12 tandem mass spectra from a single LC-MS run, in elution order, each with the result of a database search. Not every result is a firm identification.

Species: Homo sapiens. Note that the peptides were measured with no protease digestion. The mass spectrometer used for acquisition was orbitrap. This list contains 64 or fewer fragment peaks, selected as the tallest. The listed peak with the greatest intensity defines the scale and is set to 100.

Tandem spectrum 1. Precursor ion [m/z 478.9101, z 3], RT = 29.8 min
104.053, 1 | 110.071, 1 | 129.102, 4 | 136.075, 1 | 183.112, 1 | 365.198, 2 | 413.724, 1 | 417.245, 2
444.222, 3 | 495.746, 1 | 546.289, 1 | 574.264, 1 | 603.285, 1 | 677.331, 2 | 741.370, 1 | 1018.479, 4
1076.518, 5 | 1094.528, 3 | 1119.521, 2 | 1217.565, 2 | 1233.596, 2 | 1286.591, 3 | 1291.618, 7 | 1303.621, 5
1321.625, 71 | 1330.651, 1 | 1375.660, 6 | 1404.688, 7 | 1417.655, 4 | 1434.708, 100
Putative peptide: SPRSSSRMEERL (90%)
Monoisotopic mass: 1433.7045 Da; Precursor error: +2.8 ppm; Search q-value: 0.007; Protein's organism: Homo sapiens; Order taken from the database: S1-R3, S4-R7
Peak annotations: 1434.708 (prec), 1076.518 (y9-H2O), 1303.621 (b11), 1018.479 (b9), 1094.528 (y9), 1286.591 (b11-NH3), 1233.596 (y10-NH3), 677.331 (y5), 417.245 (y3), 574.264 (b10²⁺), 1330.651 (y11-NH3), 741.370 (b7-NH3), 546.289 (y4), 104.053 (immonium M)

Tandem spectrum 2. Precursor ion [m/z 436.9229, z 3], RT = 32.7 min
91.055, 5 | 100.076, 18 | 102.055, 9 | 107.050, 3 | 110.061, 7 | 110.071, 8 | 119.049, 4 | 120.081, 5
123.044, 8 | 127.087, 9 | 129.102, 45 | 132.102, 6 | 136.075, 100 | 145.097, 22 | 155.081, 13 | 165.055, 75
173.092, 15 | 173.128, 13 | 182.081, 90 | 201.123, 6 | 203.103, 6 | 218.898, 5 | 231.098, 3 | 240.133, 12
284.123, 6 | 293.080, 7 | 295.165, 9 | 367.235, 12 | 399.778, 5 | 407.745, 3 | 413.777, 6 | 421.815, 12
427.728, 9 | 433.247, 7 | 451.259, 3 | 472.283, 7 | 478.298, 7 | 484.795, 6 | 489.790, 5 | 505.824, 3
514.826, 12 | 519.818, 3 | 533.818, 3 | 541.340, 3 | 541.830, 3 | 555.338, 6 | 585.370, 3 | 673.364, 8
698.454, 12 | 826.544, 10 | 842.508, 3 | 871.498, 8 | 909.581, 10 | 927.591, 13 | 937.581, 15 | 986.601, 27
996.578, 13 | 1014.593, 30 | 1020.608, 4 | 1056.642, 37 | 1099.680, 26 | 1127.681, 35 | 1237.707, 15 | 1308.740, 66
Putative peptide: ATEKKQKSILY (99%)
Monoisotopic mass: 1307.7449 Da; Precursor error: +1.5 ppm; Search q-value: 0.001; Protein's organism: Homo sapiens; Order taken from the database: E3-K7
Peak annotations: 136.075 (immonium Y), 182.081 (y1), 1127.681 (b10), 1014.593 (b9), 986.601 (a9), 1099.680 (a10), 145.097 (a2), 173.092 (b2), 1237.707 (y10), 155.081 (b2-H2O), 996.578 (b9-H2O), 295.165 (y2), 102.055 (immonium E), 555.338 (b10-H2O²⁺), 284.123 (b3-H2O), 451.259 (b8²⁺), 407.745 (b7²⁺)

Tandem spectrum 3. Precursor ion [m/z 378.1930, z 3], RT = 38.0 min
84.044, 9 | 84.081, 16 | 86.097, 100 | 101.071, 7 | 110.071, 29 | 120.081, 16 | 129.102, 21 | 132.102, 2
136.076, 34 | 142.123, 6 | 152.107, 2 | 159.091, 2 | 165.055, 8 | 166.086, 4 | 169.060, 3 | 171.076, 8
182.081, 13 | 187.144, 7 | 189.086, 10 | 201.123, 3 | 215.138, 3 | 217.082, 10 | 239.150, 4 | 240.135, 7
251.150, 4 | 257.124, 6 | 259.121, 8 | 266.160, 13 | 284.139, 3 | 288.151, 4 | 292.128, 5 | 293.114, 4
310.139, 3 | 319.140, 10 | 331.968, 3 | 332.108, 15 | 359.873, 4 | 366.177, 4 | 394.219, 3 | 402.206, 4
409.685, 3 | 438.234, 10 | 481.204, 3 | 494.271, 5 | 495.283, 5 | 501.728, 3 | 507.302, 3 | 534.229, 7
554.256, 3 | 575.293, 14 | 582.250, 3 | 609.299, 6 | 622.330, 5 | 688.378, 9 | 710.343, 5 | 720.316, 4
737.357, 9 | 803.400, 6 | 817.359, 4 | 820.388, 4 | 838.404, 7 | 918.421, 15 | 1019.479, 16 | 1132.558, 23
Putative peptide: LTDDLHKQY (99%)
Monoisotopic mass: 1131.5560 Da; Precursor error: +1.0 ppm; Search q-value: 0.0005; Protein's organism: Homo sapiens; Order taken from the database: none
Peak annotations: 86.097 (immonium L/I), 136.076 (immonium Y), 110.071 (immonium H), 1132.558 (prec), 1019.479 (y8), 84.081 (immonium K-NH3), 332.108 (internal-TDD), 575.293 (y4), 182.081 (y1), 266.160 (internal-HK), 217.082 (internal-TD), 189.086 (internal-TD-CO), 438.234 (y3), 84.044 (immonium Q-NH3), 688.378 (y5), 101.071 (immonium Q), 187.144 (a2), 803.400 (y6), 292.128 (y2-H2O), 494.271 (internal-DLHK), 366.177 (internal-DLH), 402.206 (y6²⁺), 251.150 (internal-LH), 293.114 (y2-NH3), 288.151 (y4²⁺), 481.204 (internal-DDLH), 501.728 (y8-NH3²⁺), 215.138 (b2), 394.219 (internal-HKQ), 507.302 (internal-LHKQ), 310.139 (y2)

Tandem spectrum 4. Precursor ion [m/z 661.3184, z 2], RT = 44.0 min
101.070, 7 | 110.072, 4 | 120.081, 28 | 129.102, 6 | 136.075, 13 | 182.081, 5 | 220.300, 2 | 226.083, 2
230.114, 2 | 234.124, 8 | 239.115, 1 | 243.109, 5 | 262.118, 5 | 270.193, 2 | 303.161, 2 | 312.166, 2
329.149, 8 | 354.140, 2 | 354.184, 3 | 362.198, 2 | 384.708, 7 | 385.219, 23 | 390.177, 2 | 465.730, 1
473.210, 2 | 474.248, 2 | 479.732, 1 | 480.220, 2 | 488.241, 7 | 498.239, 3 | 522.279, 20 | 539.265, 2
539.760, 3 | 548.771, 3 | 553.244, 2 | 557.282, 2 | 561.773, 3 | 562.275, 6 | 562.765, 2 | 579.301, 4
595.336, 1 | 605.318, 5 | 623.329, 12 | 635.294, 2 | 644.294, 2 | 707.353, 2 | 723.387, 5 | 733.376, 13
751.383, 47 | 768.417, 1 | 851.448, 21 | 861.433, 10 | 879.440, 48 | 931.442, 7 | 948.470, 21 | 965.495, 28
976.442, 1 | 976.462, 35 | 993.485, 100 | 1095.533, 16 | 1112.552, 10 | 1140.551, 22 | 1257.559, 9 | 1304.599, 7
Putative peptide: RLDHTQQNFY (99%)
Monoisotopic mass: 1320.6211 Da; Precursor error: +0.9 ppm; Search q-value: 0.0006; Protein's organism: Homo sapiens; Order taken from the database: R1-L2
Peak annotations: 993.485 (b8), 879.440 (b7), 751.383 (b6), 976.462 (b8-NH3), 965.495 (a8), 120.081 (immonium F), 385.219 (b3), 1140.551 (b9), 851.448 (a7), 522.279 (b4), 733.376 (b6-H2O), 136.075 (immonium Y), 623.329 (b5), 1112.552 (a9), 861.433 (b7-H2O), 234.124 (internal-NF-CO), 329.149 (y2), 101.070 (immonium Q), 488.241 (b8-H2O²⁺), 243.109 (internal-QN), 182.081 (y1), 605.318 (b5-H2O), 723.387 (a6), 262.118 (internal-NF), 110.072 (immonium H), 561.773 (b9-H2O²⁺), 390.177 (internal-QNF), 230.114 (internal-TQ), 354.140 (internal-DHT), 270.193 (b2), 303.161 (b5-H2O²⁺), 312.166 (b5²⁺), 239.115 (internal-HT)

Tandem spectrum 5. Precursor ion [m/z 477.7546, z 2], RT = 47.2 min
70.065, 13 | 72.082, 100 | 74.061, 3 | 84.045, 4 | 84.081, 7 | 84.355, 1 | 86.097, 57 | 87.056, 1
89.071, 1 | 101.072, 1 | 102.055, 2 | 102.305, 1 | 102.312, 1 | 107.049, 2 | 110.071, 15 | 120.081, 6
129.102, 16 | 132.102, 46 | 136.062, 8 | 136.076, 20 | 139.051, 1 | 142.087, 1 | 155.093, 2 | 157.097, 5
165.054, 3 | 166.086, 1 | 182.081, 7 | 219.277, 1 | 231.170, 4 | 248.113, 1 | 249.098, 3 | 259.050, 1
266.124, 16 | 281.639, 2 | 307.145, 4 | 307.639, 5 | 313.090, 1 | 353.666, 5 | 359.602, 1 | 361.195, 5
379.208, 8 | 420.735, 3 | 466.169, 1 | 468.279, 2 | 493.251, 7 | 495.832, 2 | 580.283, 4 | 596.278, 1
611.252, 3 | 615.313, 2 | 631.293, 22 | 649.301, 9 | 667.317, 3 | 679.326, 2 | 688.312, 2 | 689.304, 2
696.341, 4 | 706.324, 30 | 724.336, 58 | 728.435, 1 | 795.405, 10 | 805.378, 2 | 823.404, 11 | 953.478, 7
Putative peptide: HQINSSGVL (99%)
Monoisotopic mass: 953.4930 Da; Precursor error: +1.7 ppm; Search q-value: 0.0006; Protein's organism: Homo sapiens; Order taken from the database: H1-Q2
Peak annotations: 72.082 (immonium V), 724.336 (b7), 86.097 (immonium L/I), 132.102 (y1), 706.324 (b7-H2O), 129.102 (internal-GV-CO), 266.124 (b2), 110.071 (immonium H), 823.404 (b8), 795.405 (a8), 649.301 (b6-H2O), 379.208 (b3), 493.251 (b4), 361.195 (b3-H2O), 353.666 (b7-H2O²⁺), 157.097 (internal-GV), 696.341 (a7), 580.283 (b5), 84.045 (immonium Q-NH3), 231.170 (y2), 249.098 (b2-NH3), 667.317 (b6), 281.639 (b5-H2O²⁺), 101.072 (immonium Q), 248.113 (b2-H2O), 87.056 (immonium N)

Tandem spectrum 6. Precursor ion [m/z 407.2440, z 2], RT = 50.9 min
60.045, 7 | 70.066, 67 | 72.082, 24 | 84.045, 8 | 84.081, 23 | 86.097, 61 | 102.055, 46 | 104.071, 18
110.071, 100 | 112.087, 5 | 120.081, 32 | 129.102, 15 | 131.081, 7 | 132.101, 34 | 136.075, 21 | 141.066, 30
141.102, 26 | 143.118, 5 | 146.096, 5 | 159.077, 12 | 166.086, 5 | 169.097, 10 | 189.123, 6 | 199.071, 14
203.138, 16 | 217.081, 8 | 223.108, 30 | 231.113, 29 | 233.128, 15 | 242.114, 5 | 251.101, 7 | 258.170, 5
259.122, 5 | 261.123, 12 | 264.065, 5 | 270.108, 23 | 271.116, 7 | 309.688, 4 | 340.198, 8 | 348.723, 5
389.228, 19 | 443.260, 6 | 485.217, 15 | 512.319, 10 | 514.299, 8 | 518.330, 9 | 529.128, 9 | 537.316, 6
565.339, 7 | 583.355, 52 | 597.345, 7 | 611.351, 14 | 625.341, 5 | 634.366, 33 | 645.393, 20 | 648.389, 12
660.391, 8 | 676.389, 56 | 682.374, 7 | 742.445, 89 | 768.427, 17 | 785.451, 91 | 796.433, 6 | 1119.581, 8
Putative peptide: APGGKSIAL (60%) or APVKSQAI (20%) or APGVGKTAI (5%)
Different peptides fit this precursor.
Peak annotations under the best match: 742.445 (y8), 70.066 (immonium P), 86.097 (immonium L/I), 583.355 (a7), 132.101 (y1), 141.102 (a2), 84.081 (immonium K-NH3), 645.393 (y7), 203.138 (y2), 611.351 (b7), 169.097 (b2), 340.198 (internal-PGGK), 60.045 (immonium S)

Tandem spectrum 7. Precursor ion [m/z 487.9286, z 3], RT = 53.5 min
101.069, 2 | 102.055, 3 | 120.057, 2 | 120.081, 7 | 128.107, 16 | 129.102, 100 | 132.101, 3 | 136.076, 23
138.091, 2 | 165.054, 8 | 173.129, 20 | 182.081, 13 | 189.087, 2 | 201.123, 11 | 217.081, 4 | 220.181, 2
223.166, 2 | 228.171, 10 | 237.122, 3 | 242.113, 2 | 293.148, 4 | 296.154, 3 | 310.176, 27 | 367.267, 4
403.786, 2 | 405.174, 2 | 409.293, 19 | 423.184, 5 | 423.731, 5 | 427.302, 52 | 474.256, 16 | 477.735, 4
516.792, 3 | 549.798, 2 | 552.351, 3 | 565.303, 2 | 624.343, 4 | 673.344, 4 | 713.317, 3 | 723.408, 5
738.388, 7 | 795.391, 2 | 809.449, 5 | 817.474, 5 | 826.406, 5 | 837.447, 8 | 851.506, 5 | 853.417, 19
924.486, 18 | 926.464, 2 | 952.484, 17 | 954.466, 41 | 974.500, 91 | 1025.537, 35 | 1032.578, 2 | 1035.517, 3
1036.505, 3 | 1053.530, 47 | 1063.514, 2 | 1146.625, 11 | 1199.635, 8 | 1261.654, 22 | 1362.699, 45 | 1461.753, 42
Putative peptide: VTDNPRELQVKY (99%)
Monoisotopic mass: 1460.7623 Da; Precursor error: +1.1 ppm; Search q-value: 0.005; Protein's organism: Homo sapiens; Order taken from the database: P5-Q9
Peak annotations: 1053.530 (b9), 1362.699 (y11), 1025.537 (a9), 310.176 (y2), 136.076 (immonium Y), 1261.654 (y10), 173.129 (a2), 182.081 (y1), 1146.625 (y9), 201.123 (b2), 723.408 (internal-PRELQV), 624.343 (internal-PRELQ), 673.344 (y11-NH3²⁺), 293.148 (y2-NH3), 1036.505 (b9-NH3), 516.792 (y8²⁺), 102.055 (immonium E), 1035.517 (b9-H2O), 1032.578 (y8), 101.069 (immonium Q), 565.303 (y9-NH3²⁺)

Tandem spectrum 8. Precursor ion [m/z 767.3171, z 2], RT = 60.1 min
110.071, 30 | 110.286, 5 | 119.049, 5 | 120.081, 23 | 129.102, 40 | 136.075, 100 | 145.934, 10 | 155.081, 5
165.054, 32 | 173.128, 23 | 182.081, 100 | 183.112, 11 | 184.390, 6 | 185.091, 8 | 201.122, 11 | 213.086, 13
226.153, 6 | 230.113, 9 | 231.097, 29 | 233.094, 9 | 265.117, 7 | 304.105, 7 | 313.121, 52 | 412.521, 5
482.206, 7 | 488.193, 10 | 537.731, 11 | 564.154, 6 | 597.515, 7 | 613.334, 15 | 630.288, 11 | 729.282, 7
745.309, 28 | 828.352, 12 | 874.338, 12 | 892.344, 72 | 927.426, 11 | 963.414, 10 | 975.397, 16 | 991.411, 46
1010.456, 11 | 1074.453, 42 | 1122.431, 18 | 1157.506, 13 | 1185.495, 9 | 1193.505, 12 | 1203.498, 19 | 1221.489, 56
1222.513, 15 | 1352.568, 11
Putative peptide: VTEYHDM[+15.9949]VTEMY (99%)
Monoisotopic mass: 1532.6163 Da; Precursor error: +2.2 ppm; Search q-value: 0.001; Protein's organism: Homo sapiens; Order taken from the database: V1-T2, E3-H5, T9-E10
Peak annotations: 182.081 (y1), 136.075 (immonium Y), 892.344 (b7), 1221.489 (b10), 313.121 (y2), 991.411 (b8), 1074.453 (b9-H2O), 110.071 (immonium H), 231.097 (internal-TE), 745.309 (b6), 173.128 (a2), 1203.498 (b10-H2O), 213.086 (internal-TE-H2O), 1157.506 (b10-CH4SO), 874.338 (b7-H2O), 828.352 (b7-CH4SO), 1193.505 (a10), 537.731 (b9-H2O²⁺), 630.288 (b5), 183.112 (b2-H2O), 201.122 (b2), 1352.568 (b11), 963.414 (a8)

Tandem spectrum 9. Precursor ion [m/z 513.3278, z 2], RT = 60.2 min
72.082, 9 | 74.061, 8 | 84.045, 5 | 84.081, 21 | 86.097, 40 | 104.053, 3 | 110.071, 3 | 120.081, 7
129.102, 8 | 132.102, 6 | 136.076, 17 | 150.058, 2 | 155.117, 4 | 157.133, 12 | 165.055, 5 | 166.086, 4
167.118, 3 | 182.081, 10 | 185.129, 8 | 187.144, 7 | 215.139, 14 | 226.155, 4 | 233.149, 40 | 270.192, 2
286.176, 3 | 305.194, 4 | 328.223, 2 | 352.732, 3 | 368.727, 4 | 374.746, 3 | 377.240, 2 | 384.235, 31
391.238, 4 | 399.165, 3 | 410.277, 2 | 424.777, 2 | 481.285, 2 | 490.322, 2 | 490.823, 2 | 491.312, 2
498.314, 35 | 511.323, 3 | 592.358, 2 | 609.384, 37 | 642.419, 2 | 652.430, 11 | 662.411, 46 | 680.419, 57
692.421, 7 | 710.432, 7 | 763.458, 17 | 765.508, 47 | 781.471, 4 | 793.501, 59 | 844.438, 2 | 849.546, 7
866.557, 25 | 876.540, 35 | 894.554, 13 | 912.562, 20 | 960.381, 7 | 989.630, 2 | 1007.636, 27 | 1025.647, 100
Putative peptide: RLNPKALTL (99%)
Monoisotopic mass: 1024.6393 Da; Precursor error: +1.7 ppm; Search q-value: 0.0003; Protein's organism: Homo sapiens; Order taken from the database: R1-L2
Peak annotations: 1025.647 (prec), 793.501 (b7), 680.419 (b6), 765.508 (a7), 662.411 (b6-H2O), 233.149 (y2), 86.097 (immonium L/I), 609.384 (b5), 876.540 (b8-H2O), 384.235 (b3), 866.557 (a8), 84.081 (immonium K-NH3), 215.139 (y2-H2O), 894.554 (b8), 157.133 (internal-AL-CO), 185.129 (internal-AL), 74.061 (immonium T), 132.102 (y1), 305.194 (b5²⁺), 226.155 (internal-PK), 286.176 (internal-ALT), 511.323 (internal-PKALT), 481.285 (b4), 410.277 (internal-PKAL), 270.192 (b2), 592.358 (b5-NH3), 328.223 (y3-H2O), 642.419 (y6)

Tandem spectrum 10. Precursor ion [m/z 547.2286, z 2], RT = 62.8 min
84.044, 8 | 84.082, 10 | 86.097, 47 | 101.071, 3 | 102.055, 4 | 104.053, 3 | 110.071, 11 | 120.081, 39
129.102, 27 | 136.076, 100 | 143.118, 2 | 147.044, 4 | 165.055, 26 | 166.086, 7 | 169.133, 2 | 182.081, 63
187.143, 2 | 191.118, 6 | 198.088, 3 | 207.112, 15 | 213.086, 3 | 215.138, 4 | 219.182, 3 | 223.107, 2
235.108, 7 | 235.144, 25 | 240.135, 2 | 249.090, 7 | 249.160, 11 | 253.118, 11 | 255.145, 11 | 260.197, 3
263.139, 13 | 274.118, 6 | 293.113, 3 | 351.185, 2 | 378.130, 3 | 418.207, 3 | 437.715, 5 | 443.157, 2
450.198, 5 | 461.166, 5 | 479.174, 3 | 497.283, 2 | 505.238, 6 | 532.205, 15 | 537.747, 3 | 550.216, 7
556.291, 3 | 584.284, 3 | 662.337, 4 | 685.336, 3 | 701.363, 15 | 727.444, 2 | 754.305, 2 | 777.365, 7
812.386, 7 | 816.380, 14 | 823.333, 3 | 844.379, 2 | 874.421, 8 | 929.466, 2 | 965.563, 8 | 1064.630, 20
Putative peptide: M[+15.9949]TETAFGSAY (99%)
Monoisotopic mass: 1092.4434 Da; Precursor error: -0.7 ppm; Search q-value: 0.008; Protein's organism: Homo sapiens; Order taken from the database: M1-T2, F6-G7
Peak annotations: 136.076 (immonium Y), 182.081 (y1), 120.081 (immonium F), 532.205 (b5-H2O), 253.118 (y2), 84.044 (immonium E-H2O), 550.216 (b5), 249.090 (b2), 235.108 (y2-H2O), 461.166 (b4-H2O), 102.055 (immonium E), 378.130 (b3), 104.053 (immonium M), 823.333 (b8-H2O), 479.174 (b4), 754.305 (b7)

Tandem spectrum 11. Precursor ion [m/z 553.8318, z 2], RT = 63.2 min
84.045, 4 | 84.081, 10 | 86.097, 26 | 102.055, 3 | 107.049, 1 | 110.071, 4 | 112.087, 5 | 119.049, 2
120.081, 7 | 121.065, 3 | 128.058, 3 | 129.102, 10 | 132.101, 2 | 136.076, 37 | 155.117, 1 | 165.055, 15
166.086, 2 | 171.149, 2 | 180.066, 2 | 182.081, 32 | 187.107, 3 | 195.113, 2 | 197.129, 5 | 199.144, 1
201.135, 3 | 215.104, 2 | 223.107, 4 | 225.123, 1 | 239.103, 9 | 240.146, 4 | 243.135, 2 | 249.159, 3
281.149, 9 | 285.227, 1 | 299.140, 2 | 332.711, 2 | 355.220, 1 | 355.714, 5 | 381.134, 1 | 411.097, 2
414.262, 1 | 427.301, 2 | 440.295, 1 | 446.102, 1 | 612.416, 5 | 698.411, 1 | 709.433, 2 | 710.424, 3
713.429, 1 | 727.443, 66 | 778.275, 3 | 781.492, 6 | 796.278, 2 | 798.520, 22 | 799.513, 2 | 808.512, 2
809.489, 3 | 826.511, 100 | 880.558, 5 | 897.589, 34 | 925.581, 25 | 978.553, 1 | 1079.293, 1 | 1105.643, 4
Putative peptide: KTRIIDVVY (99%)
Monoisotopic mass: 1105.6495 Da; Precursor error: -0.4 ppm; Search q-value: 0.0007; Protein's organism: Homo sapiens; Order taken from the database: T2-I5
Peak annotations: 826.511 (b7), 727.443 (b6), 136.076 (immonium Y), 897.589 (a8), 182.081 (y1), 86.097 (immonium L/I), 925.581 (b8), 798.520 (a7), 84.081 (immonium K-NH3), 281.149 (y2), 112.087 (immonium R-NH3), 355.714 (b6-NH3²⁺), 612.416 (b5), 710.424 (b6-NH3), 187.107 (internal-DV-CO), 809.489 (b7-NH3), 171.149 (internal-VV-CO), 215.104 (internal-DV), 808.512 (b7-H2O), 709.433 (b6-H2O), 355.220 (b6-H2O²⁺), 978.553 (y8), 199.144 (internal-VV)

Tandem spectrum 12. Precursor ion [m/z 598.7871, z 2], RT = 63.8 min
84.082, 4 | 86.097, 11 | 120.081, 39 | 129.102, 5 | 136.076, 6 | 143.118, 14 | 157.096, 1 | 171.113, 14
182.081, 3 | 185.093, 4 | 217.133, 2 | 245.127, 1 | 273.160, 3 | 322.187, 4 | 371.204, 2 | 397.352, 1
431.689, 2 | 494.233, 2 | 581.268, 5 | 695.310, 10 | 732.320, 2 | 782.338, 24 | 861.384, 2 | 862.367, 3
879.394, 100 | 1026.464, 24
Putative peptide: AVFPSNSGDRF (99%)
Monoisotopic mass: 1195.5622 Da; Precursor error: -2.1 ppm; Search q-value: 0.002; Protein's organism: Homo sapiens; Order taken from the database: A1-V2, G8-D9, R10-F11
Peak annotations: 879.394 (y8), 120.081 (immonium F), 782.338 (y7), 1026.464 (y9), 143.118 (a2), 171.113 (b2), 695.310 (y6), 581.268 (y5), 185.093 (internal-PS), 322.187 (y2), 862.367 (y8-NH3), 217.133 (internal-FP-CO), 431.689 (y8-NH3²⁺), 861.384 (y8-H2O), 494.233 (y4), 157.096 (internal-PS-CO), 245.127 (internal-FP)